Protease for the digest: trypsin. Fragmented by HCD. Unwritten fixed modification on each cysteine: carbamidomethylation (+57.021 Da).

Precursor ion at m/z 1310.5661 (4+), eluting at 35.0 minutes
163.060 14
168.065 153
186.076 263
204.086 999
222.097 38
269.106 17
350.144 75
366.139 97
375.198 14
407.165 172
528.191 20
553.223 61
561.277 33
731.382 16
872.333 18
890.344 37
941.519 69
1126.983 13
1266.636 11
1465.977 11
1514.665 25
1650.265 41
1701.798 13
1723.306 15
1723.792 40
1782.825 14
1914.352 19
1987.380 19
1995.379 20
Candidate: no confident match
Observed mass: 5238.235 Da